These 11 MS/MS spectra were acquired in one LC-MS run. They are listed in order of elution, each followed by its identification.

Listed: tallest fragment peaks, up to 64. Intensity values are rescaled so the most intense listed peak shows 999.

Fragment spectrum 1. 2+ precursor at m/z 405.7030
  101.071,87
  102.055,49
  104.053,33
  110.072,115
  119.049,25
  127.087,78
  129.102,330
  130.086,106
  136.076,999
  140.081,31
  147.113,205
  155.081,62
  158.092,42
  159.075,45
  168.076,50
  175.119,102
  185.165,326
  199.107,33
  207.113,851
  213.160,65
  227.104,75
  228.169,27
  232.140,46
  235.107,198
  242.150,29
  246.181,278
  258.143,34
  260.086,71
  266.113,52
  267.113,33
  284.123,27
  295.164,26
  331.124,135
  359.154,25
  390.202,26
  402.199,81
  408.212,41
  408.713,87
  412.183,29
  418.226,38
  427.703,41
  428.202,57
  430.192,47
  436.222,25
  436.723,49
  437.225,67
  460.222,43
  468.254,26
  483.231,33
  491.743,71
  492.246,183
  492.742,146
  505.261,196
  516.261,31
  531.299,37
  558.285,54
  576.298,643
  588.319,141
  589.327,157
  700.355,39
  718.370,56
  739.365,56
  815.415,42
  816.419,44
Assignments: y1 +K = 147.113, y2 +V = 246.181, y4 +GD = 418.226, y5 +S = 505.261, y6 +A = 576.298, y7 +Y = 739.365, b2 +AY = 235.107, y1-H2O = 129.102, y1-NH3 = 130.086, y2-H2O = 228.169, y6-H2O = 558.285, a2 = 207.113, int. AS = 159.075, int. SGD = 260.086, int. ASGD = 331.124, int. SGDV = 359.154, imm. Y = 136.076
Top hit: AYASGDVK [99%]
Formula: C35H55N9O13
Matched intensity: 59%
Backbone bonds with an ion: 6 of 7
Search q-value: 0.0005
From protein: Xaa-Pro aminopeptidase 2 (Xpnpep2, B1AVD1)
Order not fixed by the main ion series: G5-D6

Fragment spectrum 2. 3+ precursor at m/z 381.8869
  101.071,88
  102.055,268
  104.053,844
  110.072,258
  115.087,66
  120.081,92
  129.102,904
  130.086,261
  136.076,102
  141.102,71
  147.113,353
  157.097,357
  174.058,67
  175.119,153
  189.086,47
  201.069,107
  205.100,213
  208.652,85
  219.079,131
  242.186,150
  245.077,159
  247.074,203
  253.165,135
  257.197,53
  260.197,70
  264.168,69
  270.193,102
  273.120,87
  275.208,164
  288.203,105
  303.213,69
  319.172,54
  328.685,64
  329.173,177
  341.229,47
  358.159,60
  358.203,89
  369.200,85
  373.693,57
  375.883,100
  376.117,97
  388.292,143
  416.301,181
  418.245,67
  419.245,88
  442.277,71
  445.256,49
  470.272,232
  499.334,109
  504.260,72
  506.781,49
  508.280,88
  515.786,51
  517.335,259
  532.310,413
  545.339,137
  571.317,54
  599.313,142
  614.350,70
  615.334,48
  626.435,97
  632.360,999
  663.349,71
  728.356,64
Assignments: y1 +K = 147.113, y2 +R = 303.213, y3 +L = 416.301, y3++ = 208.652, y4 +E = 545.339, y8++ = 515.786, b2 +LR = 270.193, b3 +A = 341.229, b4 +E = 470.272, b5 +E = 599.313, b6 +E = 728.356, y1-H2O = 129.102, y1-NH3 = 130.086, y4-H2O++ = 264.168, y8-H2O++ = 506.781, b2-NH3 = 253.165, a4 = 442.277, a5 = 571.317, precursor-H2O+++ = 375.883, imm. E = 102.055
Top hit: LRAEEELRK [99%]
Formula: C48H86N16O16
Matched intensity: 33%
Backbone bonds with an ion: 8 of 8
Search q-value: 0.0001
From protein: Phospholipase D1 (Pld1, Q9Z280)
Order not fixed by the main ion series: none

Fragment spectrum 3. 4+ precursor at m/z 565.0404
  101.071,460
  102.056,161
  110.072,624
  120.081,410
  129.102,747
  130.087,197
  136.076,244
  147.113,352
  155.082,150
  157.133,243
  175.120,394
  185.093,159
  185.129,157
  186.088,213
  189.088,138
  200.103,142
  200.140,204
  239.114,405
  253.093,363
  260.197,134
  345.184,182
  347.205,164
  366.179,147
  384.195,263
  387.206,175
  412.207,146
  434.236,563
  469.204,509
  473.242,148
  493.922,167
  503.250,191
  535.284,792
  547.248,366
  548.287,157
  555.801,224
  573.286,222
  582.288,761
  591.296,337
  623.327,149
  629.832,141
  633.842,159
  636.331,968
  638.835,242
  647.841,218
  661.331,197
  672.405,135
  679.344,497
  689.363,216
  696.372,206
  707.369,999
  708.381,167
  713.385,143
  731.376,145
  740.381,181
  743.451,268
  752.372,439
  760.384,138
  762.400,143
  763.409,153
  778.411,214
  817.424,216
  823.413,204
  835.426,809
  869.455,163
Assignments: y1 +R = 175.120, y3 +TA = 347.205, y4 +S = 434.236, y5 +T = 535.284, y6 +T = 636.331, y7 +A = 707.369, y8 +A = 778.411, y9 +G = 835.426, b2 +HT = 239.114, b4 +TE = 469.204, b6 +PI = 679.344, b11++ = 591.296, b12++ +L = 647.841, b14++ +QG = 740.381, b14+++ = 493.922, y7-H2O = 689.363, y7-H2O++ = 345.184, y8-H2O = 760.384, y9-H2O = 817.424, y10-H2O++ = 473.242, b6-H2O = 661.331, b9-H2O++ = 503.250, b11-H2O++ = 582.288, b12-H2O++ = 638.835, b14-H2O++ = 731.376, int. QG = 186.088, int. TS = 189.088, int. GAA = 200.103, imm. Q = 101.071, imm. E = 102.056, imm. H = 110.072
Top hit: HTTEPIKSEGTLQGAATTSTAR [99%]
Formula: C93H157N29O36
Matched intensity: 60%
Backbone bonds with an ion: 13 of 21
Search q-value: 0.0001
From protein: Major facilitator superfamily domain-containing protein 9 (Mfsd9, Q8C0T7)
Order not fixed by the main ion series: H1-T2, T3-E4, P5-I6, K7-T11, T20-A21

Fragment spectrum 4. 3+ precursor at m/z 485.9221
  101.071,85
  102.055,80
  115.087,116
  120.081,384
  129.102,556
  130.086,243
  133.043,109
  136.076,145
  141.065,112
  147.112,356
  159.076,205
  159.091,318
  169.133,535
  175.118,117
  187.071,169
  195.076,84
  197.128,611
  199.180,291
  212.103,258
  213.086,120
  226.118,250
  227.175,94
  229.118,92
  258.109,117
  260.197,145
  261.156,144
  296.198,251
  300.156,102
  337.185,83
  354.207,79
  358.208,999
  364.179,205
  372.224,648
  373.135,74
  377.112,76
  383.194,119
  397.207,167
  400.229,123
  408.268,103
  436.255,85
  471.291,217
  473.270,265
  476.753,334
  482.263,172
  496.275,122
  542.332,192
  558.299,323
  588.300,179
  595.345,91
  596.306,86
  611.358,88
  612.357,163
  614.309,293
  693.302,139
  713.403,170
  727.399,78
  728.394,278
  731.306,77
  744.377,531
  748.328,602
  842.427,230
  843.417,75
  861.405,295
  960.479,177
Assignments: y1 +K = 147.112, y3 +PQ = 372.224, y4 +T = 473.270, y5 +D = 588.300, y6 +C[+57.0215] = 748.328, y7 +I = 861.405, y8 +V = 960.479, b2 +AD = 187.071, b3 +I = 300.156, b4 +P = 397.207, b5 +V = 496.275, b6 +V = 595.345, y1-H2O = 129.102, y1-NH3 = 130.086, y6-NH3 = 731.306, a2 = 159.076, int. PVV = 296.198, int. C[+57.0215]DT = 377.112, imm. Q = 101.071, imm. C(cam) = 133.043
Top hit: ADIPVVIC[+57.0215]DTPQK [99%]
Formula: C63H106N16O21S
Matched intensity: 34%
Backbone bonds with an ion: 10 of 12
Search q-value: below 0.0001
From protein: Long-chain-fatty-acid--CoA ligase 5 (Acsl5, Q8JZR0)
Order not fixed by the main ion series: A1-D2, P11-Q12
Probable second peptide in the scan: KLQDEIDAALPNK [z=3] - y2 = 261.156, y3 = 358.208, y4 = 471.291, y5 = 542.332, b5 = 614.309, b6 = 727.399, y7 = 728.394, b7 = 842.427

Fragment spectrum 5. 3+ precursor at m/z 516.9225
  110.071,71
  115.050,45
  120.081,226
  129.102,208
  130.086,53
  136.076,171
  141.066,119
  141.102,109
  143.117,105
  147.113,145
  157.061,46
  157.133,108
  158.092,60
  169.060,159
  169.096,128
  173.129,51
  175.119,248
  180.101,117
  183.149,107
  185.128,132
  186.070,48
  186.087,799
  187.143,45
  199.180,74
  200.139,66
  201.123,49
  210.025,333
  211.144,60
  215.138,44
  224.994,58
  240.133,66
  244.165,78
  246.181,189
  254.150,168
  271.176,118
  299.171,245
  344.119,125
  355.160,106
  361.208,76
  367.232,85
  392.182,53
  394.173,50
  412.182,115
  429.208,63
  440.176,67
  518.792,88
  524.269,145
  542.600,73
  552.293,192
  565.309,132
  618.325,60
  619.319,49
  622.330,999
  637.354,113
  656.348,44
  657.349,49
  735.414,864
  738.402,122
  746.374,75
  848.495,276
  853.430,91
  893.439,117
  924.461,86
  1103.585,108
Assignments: y1 +K = 147.113, y2 +V = 246.181, y3 +D = 361.208, y4 +Y = 524.269, y5 +L = 637.354, y6 +T = 738.402, y7 +D = 853.430, y8 +A = 924.461, b4 = 344.119, y1-H2O = 129.102, y1-NH3 = 130.086, b5-NH3 = 440.176, imm. Y = 136.076
Top hit: DGNGIPAADTLYDVK [90%]
Formula: C67H105N17O25
Matched intensity: 17%
Backbone bonds with an ion: 9 of 14
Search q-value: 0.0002
From protein: Sucrase-isomaltase, intestinal (Sis, F8VQM5)
Order not fixed by the main ion series: D1-G4, I5-A7

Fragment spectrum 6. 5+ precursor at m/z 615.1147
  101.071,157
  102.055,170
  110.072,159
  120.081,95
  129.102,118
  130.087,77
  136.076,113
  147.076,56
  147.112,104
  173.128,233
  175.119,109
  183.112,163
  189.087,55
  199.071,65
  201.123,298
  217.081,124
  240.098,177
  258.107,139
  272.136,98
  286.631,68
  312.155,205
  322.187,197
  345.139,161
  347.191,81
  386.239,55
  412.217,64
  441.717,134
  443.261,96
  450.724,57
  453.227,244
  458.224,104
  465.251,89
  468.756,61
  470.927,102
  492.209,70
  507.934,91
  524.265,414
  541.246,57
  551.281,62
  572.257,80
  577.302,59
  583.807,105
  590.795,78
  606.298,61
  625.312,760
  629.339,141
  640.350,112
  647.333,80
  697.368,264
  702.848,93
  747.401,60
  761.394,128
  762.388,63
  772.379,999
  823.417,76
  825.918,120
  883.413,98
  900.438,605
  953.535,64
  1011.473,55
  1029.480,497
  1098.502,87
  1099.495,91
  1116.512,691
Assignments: y1 +K = 147.112, y4 +PAA = 386.239, y5 +G = 443.261, y6 +W = 629.339, y8 +GH = 823.417, y8++ = 412.217, y9++ +L = 468.756, y11++ +ED = 590.795, y12++ +L = 647.333, b2 +RD = 272.136, b4 +YH = 572.257, b4++ = 286.631, b9++ = 583.807, b10++ +L = 640.350, b11++ +N = 697.368, b11+++ = 465.251, b12++ +Q = 761.394, b12+++ = 507.934, b13++ +E = 825.918, y1-H2O = 129.102, y1-NH3 = 130.087, y2-NH3 = 201.123, y13-NH3++ = 702.848, imm. Q = 101.071, imm. E = 102.055, imm. H = 110.072, imm. Y = 136.076
Top hit: RDYHVERPLLNQEQLEDLGHWGPAAK [99%]
Formula: C136H207N41O41
Matched intensity: 30%
Backbone bonds with an ion: 15 of 25
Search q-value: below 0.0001
From protein: Solute carrier family 26 member 6 (Slc26a6, Q8CIW6)
Order not fixed by the main ion series: R1-D2, Y3-H4, V5-L9, E16-D17, G19-H20, P23-A25

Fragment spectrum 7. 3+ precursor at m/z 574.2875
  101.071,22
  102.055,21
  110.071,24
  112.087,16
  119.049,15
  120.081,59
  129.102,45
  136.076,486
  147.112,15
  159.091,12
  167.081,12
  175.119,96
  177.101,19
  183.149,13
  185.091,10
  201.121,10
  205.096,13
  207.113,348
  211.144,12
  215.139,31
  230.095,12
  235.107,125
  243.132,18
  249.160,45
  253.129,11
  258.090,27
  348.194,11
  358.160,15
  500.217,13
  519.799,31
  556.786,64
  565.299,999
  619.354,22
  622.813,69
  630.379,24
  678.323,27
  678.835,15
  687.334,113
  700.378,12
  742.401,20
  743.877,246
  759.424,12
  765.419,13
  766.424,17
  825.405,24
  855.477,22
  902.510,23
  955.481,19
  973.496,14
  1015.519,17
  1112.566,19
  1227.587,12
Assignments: y1 +R = 175.119, y4 +WLR = 630.379, y5 +E = 759.424, y8++ +PC[+57.0215]L = 565.299, y9++ +D = 622.813, y10++ +E = 687.334, y11++ +L = 743.877, y12++ +Y = 825.405, b2 +AY = 235.107, b3 +L = 348.194, y5-NH3 = 742.401, y6-NH3 = 855.477, y7-NH3 = 1015.519, y8-NH3 = 1112.566, y8-NH3++ = 556.786, y9-NH3 = 1227.587, y10-H2O++ = 678.323, a2 = 207.113, int. LE-CO = 215.139, int. PC[+57.0215]-CO = 230.095, int. LE = 243.132, int. PC[+57.0215] = 258.090, int. LED = 358.160, int. PC[+57.0215]LE = 500.217, imm. E = 102.055, imm. R-NH3 = 112.087, imm. Y = 136.076, imm. W = 159.091
Top hit: AYLEDPC[+57.0215]LEWLRR [99%]
Formula: C77H117N21O22S
Matched intensity: 86%
Backbone bonds with an ion: 8 of 12
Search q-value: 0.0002
From protein: Histocompatibility 2, T region locus 5 (H2-T5, G3UXE9)
Order not fixed by the main ion series: P6-L8, W10-R12

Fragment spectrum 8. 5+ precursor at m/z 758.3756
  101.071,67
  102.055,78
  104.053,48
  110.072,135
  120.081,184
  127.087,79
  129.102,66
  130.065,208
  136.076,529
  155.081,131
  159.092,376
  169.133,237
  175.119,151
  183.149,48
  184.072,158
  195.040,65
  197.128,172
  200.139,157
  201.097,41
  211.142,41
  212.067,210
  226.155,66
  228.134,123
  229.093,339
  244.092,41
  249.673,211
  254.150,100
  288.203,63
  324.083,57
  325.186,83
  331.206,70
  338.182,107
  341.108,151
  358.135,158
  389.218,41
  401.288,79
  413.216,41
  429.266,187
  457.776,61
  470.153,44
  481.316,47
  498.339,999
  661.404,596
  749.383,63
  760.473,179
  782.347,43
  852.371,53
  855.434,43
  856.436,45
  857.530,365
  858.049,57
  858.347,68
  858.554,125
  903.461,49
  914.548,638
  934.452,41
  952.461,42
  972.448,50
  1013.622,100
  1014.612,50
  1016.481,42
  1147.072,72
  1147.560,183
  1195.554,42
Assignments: y1 +R = 175.119, y2 +L = 288.203, y3 +I = 401.288, y4 +P = 498.339, y4++ = 249.673, y5 +Y = 661.404, y5++ = 331.206, y6 +V = 760.473, y7 +P = 857.530, y7++ = 429.266, y8 +G = 914.548, y8++ = 457.776, y9 +V = 1013.622, b2 +NN = 229.093, b3 +E = 358.135, y4-NH3 = 481.316, b2-NH3 = 212.067, b3-NH3 = 341.108, b4-NH3 = 470.153, a2 = 201.097, int. GP-CO = 127.087, int. GP = 155.081, int. PV-CO = 169.133, int. PI-CO = 183.149, int. PV = 197.128, int. PI = 211.142, int. NE = 244.092, int. VGP = 254.150, int. HLS = 338.182, int. QFI = 389.218, imm. Q = 101.071, imm. E = 102.055, imm. M = 104.053, imm. H = 110.072, imm. F = 120.081, imm. Y = 136.076, imm. W = 159.092
Top hit: NNEESMQFITHLGHDFHDVHLSWVGPVYPILR [90%]
Formula: C173H251N47O48S
Matched intensity: 77%
Backbone bonds with an ion: 11 of 31
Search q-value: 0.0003
From protein: Cytochrome P450 CYP4F13 (Cyp4f13, Q99N19)
Order not fixed by the main ion series: E4-W23

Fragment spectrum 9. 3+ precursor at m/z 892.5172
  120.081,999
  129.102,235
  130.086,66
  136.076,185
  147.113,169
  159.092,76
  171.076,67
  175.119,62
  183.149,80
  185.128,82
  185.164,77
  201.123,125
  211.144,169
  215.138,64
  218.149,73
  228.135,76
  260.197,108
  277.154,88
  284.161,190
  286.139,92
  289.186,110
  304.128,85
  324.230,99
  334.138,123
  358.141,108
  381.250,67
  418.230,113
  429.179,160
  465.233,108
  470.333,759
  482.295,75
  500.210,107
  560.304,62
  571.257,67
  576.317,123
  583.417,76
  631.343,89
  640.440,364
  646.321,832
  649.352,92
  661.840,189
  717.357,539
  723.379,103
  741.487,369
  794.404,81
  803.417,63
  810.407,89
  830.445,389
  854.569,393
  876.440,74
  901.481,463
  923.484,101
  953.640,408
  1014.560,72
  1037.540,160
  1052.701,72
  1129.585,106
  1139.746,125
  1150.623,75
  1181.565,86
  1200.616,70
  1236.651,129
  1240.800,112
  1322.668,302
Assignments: y1 +K = 147.113, y2 +I = 260.197, y4 +PL = 470.333, y5 +L = 583.417, y6 +G = 640.440, y7 +T = 741.487, y8 +I = 854.569, y9 +V = 953.640, y10 +V = 1052.701, y11 +S = 1139.746, y12 +T = 1240.800, b5 = 576.317, b6 +F = 723.379, b7 +S = 810.407, b9 +LN = 1037.540, b10 +L = 1150.623, b12 +GD = 1322.668, b12++ = 661.840, y1-H2O = 129.102, y1-NH3 = 130.086, b15-H2O++ = 803.417, int. LP-CO = 183.149, int. SL = 201.123, int. LP = 211.144, int. IT = 215.138, int. NI = 228.135, int. LGD = 286.139, int. LPL = 324.230, int. GLPL = 381.250, imm. F = 120.081, imm. Y = 136.076
Top hit: KYGNIFSLNLGDITSVVITGLPLIK [99%]
Formula: C125H207N29O35
Matched intensity: 56%
Backbone bonds with an ion: 17 of 24
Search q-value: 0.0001
From protein: Cytochrome P450 2J6 (Cyp2j6, O54750)
Order not fixed by the main ion series: K1-I5, L8-N9, G11-D12, P22-L23
Probable second peptide in the scan: TSLYLASSASAEFFADIALAPMEAAK [z=3] - y2 = 218.149, y3 = 289.186, y4 = 418.230, b4 = 465.233, y6 = 646.321, b6 = 649.352, y7 = 717.357, y8 = 830.445, y9 = 901.481, y10 = 1014.560, y11 = 1129.585, b12 = 1181.565

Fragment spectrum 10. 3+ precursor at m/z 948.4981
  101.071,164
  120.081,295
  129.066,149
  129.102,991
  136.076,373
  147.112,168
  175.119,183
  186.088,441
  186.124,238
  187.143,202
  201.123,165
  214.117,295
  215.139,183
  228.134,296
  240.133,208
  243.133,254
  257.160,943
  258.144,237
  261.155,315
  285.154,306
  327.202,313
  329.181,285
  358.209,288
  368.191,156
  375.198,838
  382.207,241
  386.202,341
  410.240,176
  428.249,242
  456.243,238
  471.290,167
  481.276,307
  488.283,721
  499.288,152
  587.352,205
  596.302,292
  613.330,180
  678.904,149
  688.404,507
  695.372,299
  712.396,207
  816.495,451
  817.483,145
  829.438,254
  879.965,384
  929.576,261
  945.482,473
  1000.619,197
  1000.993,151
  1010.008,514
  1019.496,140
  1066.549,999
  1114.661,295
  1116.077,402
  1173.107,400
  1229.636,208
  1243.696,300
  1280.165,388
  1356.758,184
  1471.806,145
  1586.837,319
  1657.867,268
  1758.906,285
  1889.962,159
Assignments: y1 +K = 147.112, y2 +N = 261.155, y3 +N = 375.198, y4 +I = 488.283, y5 +V = 587.352, y6 +T = 688.404, y7 +K = 816.495, y8 +L = 929.576, y9 +A = 1000.619, y10 +N = 1114.661, y11 +E = 1243.696, y12++ +L = 678.904, y13 +D = 1471.806, y14 +D = 1586.837, y15 +A = 1657.867, y15++ = 829.438, y16 +T = 1758.906, y16++ = 879.965, y17 +M = 1889.962, y17++ = 945.482, y18++ +E = 1010.008, y19++ +L = 1066.549, y20++ +V = 1116.077, y21++ +N = 1173.107, y22++ +L = 1229.636, y23++ +T = 1280.165, b2 +GA = 129.066, b3 +G = 186.088, b4 +V = 285.154, b5 +T = 386.202, b6 +L = 499.288, b7 +N = 613.330, b8 +V = 712.396, y1-H2O = 129.102, y18-H2O++ = 1000.993, b5-H2O = 368.191, b6-H2O = 481.276, b7-NH3 = 596.302, b8-NH3 = 695.372, a2 = 101.071, a4 = 257.160, a5 = 358.209, a6 = 471.290, int. NV-CO = 186.124, int. TL-CO = 187.143, int. VT = 201.123, int. NV = 214.117, int. TL = 215.139, int. LN = 228.134, int. GVT-H2O = 240.133, int. LE = 243.133, int. GVT = 258.144, int. LNV = 327.202, int. TLN = 329.181, int. VTLN = 428.249, int. NVLE = 456.243
Top hit: GAGVTLNVLEMTADDLENALKTVINNK [99%]
Formula: C121H207N33O43S
Matched intensity: 91%
Backbone bonds with an ion: 25 of 26
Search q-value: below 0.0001
Order not fixed by the main ion series: G1-A2

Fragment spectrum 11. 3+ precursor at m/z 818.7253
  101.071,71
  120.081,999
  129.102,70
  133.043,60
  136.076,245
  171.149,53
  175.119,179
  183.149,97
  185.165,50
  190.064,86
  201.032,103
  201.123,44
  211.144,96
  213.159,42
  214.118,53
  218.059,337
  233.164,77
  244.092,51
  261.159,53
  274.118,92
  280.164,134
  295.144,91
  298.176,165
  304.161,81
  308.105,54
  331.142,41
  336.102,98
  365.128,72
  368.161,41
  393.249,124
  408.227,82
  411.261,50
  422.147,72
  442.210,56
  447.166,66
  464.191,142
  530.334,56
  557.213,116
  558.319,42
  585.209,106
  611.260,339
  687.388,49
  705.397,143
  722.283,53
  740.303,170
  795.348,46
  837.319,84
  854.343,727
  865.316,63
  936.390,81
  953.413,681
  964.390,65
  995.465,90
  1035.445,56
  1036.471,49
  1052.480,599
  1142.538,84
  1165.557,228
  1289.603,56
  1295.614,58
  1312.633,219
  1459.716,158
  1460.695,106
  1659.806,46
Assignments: y1 +R = 175.119, y2 +E = 304.161, y3 +C[+57.0215] = 464.191, y4 +F = 611.260, y5 +E = 740.303, y6 +N = 854.343, y7 +V = 953.413, y8 +V = 1052.480, y9 +I = 1165.557, y10 +F = 1312.633, y11 +F = 1459.716, y13 +SI = 1659.806, b2 +GC[+57.0215] = 218.059, b3 +F = 365.128, b4 +G = 422.147, b5 +Y = 585.209, b7 +PL = 795.348, b9 +SI = 995.465, b10 +F = 1142.538, b11 +F = 1289.603, y3-NH3 = 447.166, y5-H2O = 722.283, y6-NH3 = 837.319, y7-NH3 = 936.390, y8-NH3 = 1035.445, y10-NH3 = 1295.614, a2 = 190.064, a5 = 557.213, int. PL-CO = 183.149, int. IV-CO = 185.165, int. LS = 201.123, int. PL = 211.144, int. IV = 213.159, int. VN = 214.118, int. IF-CO = 233.164, int. NE = 244.092, int. IF = 261.159, int. PLS-H2O = 280.164, int. FF = 295.144, int. PLS = 298.176, int. C[+57.0215]F = 308.105, int. FGY = 368.161, int. IFF = 408.227, int. PLSI = 411.261, int. PLSIFF = 705.397, imm. F = 120.081, imm. C(cam) = 133.043, imm. Y = 136.076
Top hit: GC[+57.0215]FGYPLSIFFIVVNEFC[+57.0215]ER [99%]
Formula: C115H164N26O30S2
Matched intensity: 87%
Backbone bonds with an ion: 16 of 19
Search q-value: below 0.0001
Order not fixed by the main ion series: G1-C2, P6-L7, S8-I9

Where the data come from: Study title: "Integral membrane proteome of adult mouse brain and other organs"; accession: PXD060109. Origin (species): Mus musculus. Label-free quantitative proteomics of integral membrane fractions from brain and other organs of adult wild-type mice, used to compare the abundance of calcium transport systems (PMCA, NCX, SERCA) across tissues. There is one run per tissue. Experimental condition: genotype: wild type; material: intestine; extract: integral membrane fraction (carbonate-extracted); time: adult. For digestion, trypsin was used.